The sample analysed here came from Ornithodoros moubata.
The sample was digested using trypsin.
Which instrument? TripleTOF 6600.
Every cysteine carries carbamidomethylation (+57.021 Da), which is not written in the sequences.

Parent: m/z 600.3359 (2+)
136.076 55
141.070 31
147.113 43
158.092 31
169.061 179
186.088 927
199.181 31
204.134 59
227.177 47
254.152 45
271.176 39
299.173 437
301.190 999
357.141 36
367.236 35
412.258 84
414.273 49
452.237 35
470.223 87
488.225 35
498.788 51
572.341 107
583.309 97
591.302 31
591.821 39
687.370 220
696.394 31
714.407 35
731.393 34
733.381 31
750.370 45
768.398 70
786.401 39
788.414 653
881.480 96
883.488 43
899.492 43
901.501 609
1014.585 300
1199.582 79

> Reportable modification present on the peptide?
No, none to report.

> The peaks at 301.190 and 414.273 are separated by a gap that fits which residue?
A residue mass of 113.084, that of leucine or isoleucine (L/I), matches the observed gap of 113.083.

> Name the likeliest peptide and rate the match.
GQILTDGTIPGK (firm, 99%)

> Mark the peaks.
- y3, 301.190
- b2, 186.088
- y8, 788.414
- y9, 901.501
- b3, 299.173
- y10, 1014.585
- y7, 687.370
- b2-NH3, 169.061
- y6, 572.341
- b9-H2O, 881.480
- b4, 412.258
- b8-H2O, 768.398
- y2, 204.134
- y10-H2O++, 498.788
- y4, 414.273
- internal-IL, 227.177
- y1, 147.113
- b9, 899.492
- y9-H2O, 883.488
- a3, 271.176
- b8, 786.401
- prec-NH3++, 591.821
- a2, 158.092
- internal-IL-CO, 199.181

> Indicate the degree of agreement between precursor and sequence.
Error +1.2 ppm vs. calculated m/z 600.3352.

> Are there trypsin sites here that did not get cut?
Missed sites: 0.